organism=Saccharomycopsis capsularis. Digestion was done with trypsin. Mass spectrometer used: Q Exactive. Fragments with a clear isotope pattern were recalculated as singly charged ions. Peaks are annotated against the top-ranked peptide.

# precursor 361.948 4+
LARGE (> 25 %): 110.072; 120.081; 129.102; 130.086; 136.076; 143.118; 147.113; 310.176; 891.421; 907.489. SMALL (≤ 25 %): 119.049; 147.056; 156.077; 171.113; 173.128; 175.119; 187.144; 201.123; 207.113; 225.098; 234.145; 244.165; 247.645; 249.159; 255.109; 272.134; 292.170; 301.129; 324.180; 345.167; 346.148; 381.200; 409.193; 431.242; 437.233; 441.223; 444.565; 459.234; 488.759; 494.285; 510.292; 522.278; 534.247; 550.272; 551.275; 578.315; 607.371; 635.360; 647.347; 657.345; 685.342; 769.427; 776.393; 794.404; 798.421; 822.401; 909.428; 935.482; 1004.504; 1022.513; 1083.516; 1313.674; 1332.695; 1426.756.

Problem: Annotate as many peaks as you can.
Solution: y1 +K at 147.11 | y2 +Y at 310.18 | y4 +SL at 510.29 | y5 +H at 647.35 | y5 2+ at 324.18 | y10 3+ at 444.57 | b4 at 522.28 | b5 +L at 635.36 | b6 +Y at 798.42 | b7 +H at 935.48 | b8 +S at 1022.51 | y1-H2O at 129.10 | y1-NH3 at 130.09 | y10-H2O at 1313.67 | y10-H2O 2+ at 657.35 | b8-H2O at 1004.50 | a2 at 201.12 | a4 at 494.29 | a7 at 907.49 | internal HS at 225.10 | internal DR at 272.13 | internal YH at 301.13 | internal DRH at 409.19 | internal HLYH at 551.28 | immonium H at 110.07 | immonium Y at 136.08

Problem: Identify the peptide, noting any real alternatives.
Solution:
1. IDRHLYHSLYK [confident, 99%]

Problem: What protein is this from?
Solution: Ribosomal protein L19 (DASC09_034210, A0AAV5QN92, Saccharomycopsis crataegensis), residues 127 to 137.

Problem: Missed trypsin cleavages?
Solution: 1 missed: after R3.

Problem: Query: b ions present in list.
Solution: b4, b5, b6, b7 and b8.

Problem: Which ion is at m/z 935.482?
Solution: It is b7 at m/z 935.482: the first 7 residues (IDRHLYH), charge 1+.